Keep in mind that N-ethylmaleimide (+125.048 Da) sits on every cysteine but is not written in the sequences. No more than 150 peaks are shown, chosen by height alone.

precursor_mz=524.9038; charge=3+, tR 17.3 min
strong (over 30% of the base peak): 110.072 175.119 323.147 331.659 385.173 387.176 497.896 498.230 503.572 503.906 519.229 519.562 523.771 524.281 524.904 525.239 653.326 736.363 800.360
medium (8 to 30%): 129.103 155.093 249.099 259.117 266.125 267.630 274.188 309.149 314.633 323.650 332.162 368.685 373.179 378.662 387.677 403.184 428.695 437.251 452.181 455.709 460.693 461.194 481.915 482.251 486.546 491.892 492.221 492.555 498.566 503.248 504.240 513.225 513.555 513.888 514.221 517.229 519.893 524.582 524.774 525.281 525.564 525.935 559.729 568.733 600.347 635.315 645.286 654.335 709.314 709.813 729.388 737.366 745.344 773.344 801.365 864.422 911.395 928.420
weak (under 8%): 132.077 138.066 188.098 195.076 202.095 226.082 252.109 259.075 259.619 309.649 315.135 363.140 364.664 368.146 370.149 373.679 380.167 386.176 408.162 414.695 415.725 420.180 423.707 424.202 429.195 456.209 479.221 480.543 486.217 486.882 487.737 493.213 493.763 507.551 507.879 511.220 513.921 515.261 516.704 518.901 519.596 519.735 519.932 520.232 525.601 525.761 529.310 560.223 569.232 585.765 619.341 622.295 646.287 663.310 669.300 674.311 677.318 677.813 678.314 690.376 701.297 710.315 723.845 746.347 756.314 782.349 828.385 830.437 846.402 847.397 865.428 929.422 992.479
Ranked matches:
1. HQHNQQM(+15.99)ESYVR | 99%
Precursor mass error: -0.2 ppm
Explained intensity: 59%
Bonds covered: 10 of 11
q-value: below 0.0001
Source protein: E3 SUMO-protein ligase RanBP2 (Nup358, A0A0B4K7J2)
Residues: 677-688
Observed mass: 1571.690 Da
Order not fixed by the main ion series: E8-S9
Ion assignments: 110.072 Imm-H | 175.119 y1+ | 202.095 b3++ | 249.099 b2-NH3+ | 252.109 int HN | 259.117 b4++ | 259.619 b4++ 13C | 266.125 b2+ | 274.188 y2+ | 314.633 b5-NH3++ | 315.135 b5-NH3++ 13C | 323.147 b5++ | 323.650 b5++ 13C | 378.662 b6-NH3++ | 380.167 int QHN | 385.173 b3-H2O+ | 386.176 b3-H2O+ 13C | 387.176 b6++ | 387.677 b6++ 13C | 403.184 b3+ | 437.251 y3+ | 452.181 b7-NH3++ | 455.709 y7-H2O++ | 456.209 y7-H2O++ 13C | 460.693 b7++ | 461.194 b7++ 13C | 479.221 y11+++ | 503.572 prec-CH4SO+++ | 503.906 prec-CH4SO+++ 13C | 504.240 prec-CH4SO+++ 13C2 | 516.704 b8-NH3++ | 517.229 b4+ | 518.901 prec-H2O+++ | 519.229 prec-NH3+++ | 519.562 prec-NH3+++ 13C | 519.893 prec-NH3+++ 13C2 | 520.232 prec-NH3+++ 13C3 | 524.904 prec+++ | 525.239 prec+++ 13C | 559.729 b9-H2O++ | 560.223 b9-NH3++ | 568.733 b9++ | 569.232 b9++ 13C | 585.765 y9++ | 635.315 y5-H2O+ | 645.286 b5+ | 646.287 b5+ 13C | 653.326 y5+ | 654.335 y5+ 13C | 709.314 y11-H2O++ | 709.813 y11-H2O++ 13C | 710.315 y11-H2O++ 13C2 | 736.363 y6-CH4SO+ | 737.366 y6-CH4SO+ 13C | 756.314 b6-NH3+ | 773.344 b6+ | 782.349 y6-H2O+ | 800.360 y6+ | 801.365 y6+ 13C | 864.422 y7-CH4SO+ | 865.428 y7-CH4SO+ 13C | 911.395 y7-NH3+ | 928.420 y7+ | 929.422 y7+ 13C | 992.479 y8-CH4SO+
Likely interfering peptide: KGSASADGATEAERPK (3+), giving 529.310 y4+ | 600.347 y5+ | 674.311 b8+ | 729.388 y6+ | 745.344 b9+ | 830.437 y7+ | 846.402 b10+

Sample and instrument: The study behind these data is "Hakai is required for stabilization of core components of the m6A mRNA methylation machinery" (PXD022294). This sample is of Drosophila melanogaster origin. The sample: strain: S2R+; material: cells; genotype: control knockdown (lacZ dsRNA). Protease: trypsin. Fragmentation by HCD; spectra measured on Q Exactive Plus.